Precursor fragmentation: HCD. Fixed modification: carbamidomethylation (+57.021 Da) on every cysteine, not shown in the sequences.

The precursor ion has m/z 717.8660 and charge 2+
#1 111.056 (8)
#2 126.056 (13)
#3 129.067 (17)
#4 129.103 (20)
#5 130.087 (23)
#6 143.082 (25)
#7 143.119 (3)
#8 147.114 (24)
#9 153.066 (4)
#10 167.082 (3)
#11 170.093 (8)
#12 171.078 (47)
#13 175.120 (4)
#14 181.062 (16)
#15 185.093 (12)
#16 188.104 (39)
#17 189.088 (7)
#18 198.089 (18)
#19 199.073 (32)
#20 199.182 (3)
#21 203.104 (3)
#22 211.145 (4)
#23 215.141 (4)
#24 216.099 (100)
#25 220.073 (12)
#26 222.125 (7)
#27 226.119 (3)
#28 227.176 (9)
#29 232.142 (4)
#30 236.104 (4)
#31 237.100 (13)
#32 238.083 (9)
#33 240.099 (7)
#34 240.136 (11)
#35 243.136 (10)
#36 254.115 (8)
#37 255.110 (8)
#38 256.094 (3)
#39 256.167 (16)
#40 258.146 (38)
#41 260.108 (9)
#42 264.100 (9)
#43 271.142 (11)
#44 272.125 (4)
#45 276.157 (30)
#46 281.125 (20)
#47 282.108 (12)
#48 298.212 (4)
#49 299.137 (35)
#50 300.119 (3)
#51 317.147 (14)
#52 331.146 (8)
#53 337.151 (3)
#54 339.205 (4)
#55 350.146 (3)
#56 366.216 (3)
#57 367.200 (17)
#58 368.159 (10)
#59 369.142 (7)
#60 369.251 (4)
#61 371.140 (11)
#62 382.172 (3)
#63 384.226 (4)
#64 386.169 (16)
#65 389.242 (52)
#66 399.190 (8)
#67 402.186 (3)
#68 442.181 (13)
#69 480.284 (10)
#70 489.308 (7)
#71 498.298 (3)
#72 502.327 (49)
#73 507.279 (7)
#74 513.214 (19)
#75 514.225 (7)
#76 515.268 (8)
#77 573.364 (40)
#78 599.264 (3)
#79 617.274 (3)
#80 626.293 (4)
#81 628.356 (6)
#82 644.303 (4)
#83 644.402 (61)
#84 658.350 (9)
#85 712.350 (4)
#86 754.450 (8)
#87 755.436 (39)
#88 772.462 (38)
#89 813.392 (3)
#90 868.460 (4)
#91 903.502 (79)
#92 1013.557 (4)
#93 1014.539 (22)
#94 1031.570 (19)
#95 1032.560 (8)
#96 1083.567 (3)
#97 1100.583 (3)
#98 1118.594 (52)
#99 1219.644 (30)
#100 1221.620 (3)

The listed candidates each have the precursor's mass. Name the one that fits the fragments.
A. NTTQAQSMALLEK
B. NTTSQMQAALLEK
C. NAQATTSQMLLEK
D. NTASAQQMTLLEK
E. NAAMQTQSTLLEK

Final answer: B, NTTSQMQAALLEK. Matches (b and y ions) = 10 for A, 13 for B, 4 for C, 6 for D and 5 for E.

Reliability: fairly high, 90%
Annotated peaks: 129.103 = y1-H2O | 130.087 = y1-NH3 | 143.082 = internal AA | 147.114 = y1 | 171.078 = internal TS-H2O | 185.093 = internal TT-H2O | 188.104 = a2 | 189.088 = internal TS | 198.089 = b2-H2O | 199.073 = b2-NH3 | 199.182 = internal LL-CO | 203.104 = internal TT | 215.141 = internal LE-CO | 216.099 = b2 | 227.176 = internal LL | 243.136 = internal LE | 256.167 = internal AAL | 258.146 = y2-H2O | 260.108 = internal QM | 271.142 = internal QAA | 276.157 = y2 | 298.212 = internal ALL | 299.137 = b3-H2O | 300.119 = b3-NH3 | 317.147 = b3 | 331.146 = internal MQA | 369.251 = internal AALL | 384.226 = internal QAAL | 386.169 = b4-H2O | 389.242 = y3 | 402.186 = internal MQAA | 502.327 = y4 | 507.279 = y9-H2O(2+) | 514.225 = b5-H2O | 573.364 = y5 | 644.402 = y6 | 754.450 = y7-H2O | 755.436 = y7-NH3 | 772.462 = y7 | 903.502 = y8 | 1013.557 = y9-H2O | 1014.539 = y9-NH3 | 1031.570 = y9 | 1100.583 = y10-H2O | 1118.594 = y10 | 1219.644 = y11